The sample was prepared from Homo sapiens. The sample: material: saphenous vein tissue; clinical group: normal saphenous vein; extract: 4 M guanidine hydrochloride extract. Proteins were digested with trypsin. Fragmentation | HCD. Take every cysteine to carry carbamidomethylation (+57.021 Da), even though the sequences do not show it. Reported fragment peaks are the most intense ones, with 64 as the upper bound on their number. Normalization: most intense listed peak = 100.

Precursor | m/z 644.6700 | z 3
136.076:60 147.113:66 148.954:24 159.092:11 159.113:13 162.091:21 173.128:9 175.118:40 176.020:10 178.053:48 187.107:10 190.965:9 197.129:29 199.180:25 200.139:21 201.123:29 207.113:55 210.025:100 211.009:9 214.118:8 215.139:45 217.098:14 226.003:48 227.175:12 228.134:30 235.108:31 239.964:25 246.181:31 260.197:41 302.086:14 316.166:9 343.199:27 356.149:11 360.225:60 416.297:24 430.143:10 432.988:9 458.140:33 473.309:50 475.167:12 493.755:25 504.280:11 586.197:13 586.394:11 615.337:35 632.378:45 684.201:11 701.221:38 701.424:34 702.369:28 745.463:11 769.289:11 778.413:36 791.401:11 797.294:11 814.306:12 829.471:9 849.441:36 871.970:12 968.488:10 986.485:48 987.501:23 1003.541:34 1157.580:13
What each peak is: [(147.113, "y1"), (260.197, "y2"), (615.337, "y5"), (702.369, "y6"), (849.441, "y7"), (986.485, "y8"), (493.755, "y8++"), (778.413, "y13++"), (968.488, "y8-H2O")]
Proposed peptides:
* [Carbamyl]-FSVNLDVKHFSPEELK | 55%
* FSVNLDVK[Carbamyl]HFSPEELK | 35%
Protein match: Alpha-crystallin B chain (CRYAB, P02511)
Protein positions: 75-90
Taxon: Homo sapiens